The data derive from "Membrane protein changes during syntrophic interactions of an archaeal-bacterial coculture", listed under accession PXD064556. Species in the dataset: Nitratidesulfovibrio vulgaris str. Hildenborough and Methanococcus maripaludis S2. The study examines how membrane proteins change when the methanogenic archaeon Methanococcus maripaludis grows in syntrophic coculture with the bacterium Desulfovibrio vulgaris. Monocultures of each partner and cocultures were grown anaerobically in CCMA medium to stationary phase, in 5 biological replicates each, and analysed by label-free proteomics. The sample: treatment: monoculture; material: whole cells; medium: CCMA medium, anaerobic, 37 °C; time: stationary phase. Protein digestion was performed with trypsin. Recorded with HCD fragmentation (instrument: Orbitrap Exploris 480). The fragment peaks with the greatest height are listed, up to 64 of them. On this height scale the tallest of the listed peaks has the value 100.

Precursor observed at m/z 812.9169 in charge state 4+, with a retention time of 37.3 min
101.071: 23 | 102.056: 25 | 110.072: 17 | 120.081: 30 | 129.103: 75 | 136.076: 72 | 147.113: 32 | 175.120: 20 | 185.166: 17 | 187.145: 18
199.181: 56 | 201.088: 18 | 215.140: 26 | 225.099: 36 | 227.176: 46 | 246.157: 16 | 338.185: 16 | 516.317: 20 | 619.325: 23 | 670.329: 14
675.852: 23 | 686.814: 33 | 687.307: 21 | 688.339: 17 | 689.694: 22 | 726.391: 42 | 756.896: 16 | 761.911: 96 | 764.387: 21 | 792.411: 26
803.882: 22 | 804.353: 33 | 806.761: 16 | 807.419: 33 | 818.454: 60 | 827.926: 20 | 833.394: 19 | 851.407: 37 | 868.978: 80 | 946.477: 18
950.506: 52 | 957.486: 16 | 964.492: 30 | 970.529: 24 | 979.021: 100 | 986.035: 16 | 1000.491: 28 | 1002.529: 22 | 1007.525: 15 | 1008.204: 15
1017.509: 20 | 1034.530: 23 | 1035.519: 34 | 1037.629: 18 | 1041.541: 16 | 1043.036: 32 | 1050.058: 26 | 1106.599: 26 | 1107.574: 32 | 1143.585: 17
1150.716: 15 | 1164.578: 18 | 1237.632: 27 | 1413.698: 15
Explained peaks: 101.071 (Imm-Q); 102.056 (a1); 129.103 (y1-H2O); 136.076 (Imm-Y); 147.113 (y1); 201.088 (internal AE); 215.140 (a2); 516.317 (y5); 619.325 (y11++); 670.329 (b6-H2O); 688.339 (b6); 726.391 (y13++); 761.911 (y14++); 818.454 (y15++); 833.394 (b7-H2O); 851.407 (b7); 868.978 (y16++); 946.477 (b8-H2O); 950.506 (y17++); 964.492 (b8); 979.021 (y18++); 1007.525 (a9); 1017.509 (b9-H2O); 1034.530 (y19-NH3++); 1035.519 (b9); 1107.574 (y20++); 1164.578 (b10); 1237.632 (y11)
Possible sequences:
1. EIDKAMYLAEQGYTIATLGDMYRVPGSKK, firm
Mods: none
Calculated mass: 3247.6257 Da
Precursor error: +3.9 ppm
Explained intensity: 55%
Protein: Hydrogenase expression/formation protein (hypD, Q6M0I1)
Position in protein: 74-102
Protein's organism: Methanococcus maripaludis
Measured neutral mass: 3247.638 Da